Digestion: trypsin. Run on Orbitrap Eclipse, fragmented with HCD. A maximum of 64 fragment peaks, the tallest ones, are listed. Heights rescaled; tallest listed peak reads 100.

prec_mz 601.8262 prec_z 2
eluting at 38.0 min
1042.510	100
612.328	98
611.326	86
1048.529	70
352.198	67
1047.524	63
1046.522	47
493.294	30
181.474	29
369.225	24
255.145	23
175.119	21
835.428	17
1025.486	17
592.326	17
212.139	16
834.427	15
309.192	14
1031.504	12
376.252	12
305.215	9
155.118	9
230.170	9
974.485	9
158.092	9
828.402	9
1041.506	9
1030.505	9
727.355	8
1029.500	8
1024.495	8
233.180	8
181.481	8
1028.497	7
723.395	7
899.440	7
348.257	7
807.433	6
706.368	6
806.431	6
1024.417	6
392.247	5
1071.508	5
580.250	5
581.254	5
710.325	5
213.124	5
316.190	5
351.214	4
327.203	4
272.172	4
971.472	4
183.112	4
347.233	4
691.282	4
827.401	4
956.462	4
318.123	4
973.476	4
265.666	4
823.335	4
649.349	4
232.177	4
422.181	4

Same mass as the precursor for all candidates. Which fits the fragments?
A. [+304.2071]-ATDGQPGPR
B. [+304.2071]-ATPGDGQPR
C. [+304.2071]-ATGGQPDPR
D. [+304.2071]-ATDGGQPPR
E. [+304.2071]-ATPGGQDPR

Select D ([+304.2071]-ATDGGQPPR).

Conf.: 99%
Assigned peaks: y(1)-NH3 (158.092), y(1) (175.119), y(2)-NH3 (255.145), y(2) (272.172), cleaved tag (305.215), a(1) (348.257), y(3)-H2O (351.214), y(3)-NH3 (352.198), y(3) (369.225), b(1) (376.252), b(3) (592.326), y(6) (611.326), b(4) (649.349), b(5) (706.368), a(6) (806.431), a(6) M+1 (807.433), y(8) (827.401), b(6) (834.427)